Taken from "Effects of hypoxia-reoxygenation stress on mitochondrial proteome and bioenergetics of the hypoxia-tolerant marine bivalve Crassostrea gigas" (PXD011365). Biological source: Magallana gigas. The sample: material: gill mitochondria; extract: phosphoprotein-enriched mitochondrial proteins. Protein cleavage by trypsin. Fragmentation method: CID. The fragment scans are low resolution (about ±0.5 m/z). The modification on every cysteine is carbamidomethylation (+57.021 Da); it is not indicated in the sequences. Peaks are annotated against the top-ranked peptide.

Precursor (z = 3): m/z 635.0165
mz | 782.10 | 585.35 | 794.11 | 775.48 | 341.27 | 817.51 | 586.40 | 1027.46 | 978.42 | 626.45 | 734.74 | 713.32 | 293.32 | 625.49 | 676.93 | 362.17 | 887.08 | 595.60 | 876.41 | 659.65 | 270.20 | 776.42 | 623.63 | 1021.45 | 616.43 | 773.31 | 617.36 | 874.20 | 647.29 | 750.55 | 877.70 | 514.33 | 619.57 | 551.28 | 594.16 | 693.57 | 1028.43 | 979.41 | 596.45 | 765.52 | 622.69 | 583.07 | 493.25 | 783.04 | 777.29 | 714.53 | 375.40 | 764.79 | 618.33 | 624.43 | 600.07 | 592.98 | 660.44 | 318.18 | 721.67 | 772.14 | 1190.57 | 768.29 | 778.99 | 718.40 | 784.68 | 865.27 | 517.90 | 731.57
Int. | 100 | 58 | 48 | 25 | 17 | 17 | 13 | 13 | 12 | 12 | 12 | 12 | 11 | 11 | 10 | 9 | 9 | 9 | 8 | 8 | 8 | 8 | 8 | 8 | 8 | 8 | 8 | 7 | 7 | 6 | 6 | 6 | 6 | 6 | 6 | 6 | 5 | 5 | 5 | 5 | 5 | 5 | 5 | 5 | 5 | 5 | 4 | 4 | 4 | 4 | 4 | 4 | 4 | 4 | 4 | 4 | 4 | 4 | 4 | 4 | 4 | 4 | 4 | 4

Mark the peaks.
585.35 = y(5); 293.32 = y(5)^2+; 713.32 = y(6) +Q; 876.41 = y(7) +Y; 626.45 = y(10)^2+ +M[Oxidation]DI; 676.93 = y(11)^2+ +T; 782.10 = y(13)^2+ +PL; 817.51 = y(14)^2+ +A; 874.20 = y(15)^2+ +L; 270.20 = b(3) +GVL; 341.27 = b(4) +A; 551.28 = b(6) +PL; 1027.46 = b(10); 514.33 = b(10)^2+; 1190.57 = b(11) +Y; 595.60 = b(11)^2+; 659.65 = b(12)^2+ +Q; 586.40 = y(5) isotope; 1028.43 = b(10) isotope

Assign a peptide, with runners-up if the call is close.
GVLAPLTM[Oxidation]DIYQPILSR [0.99]

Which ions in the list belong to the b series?
b3, b4, b6, b10, b11 and b12.

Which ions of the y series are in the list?
y5, y6, y7, y10, y11, y13, y14 and y15.

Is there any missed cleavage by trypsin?
Zero.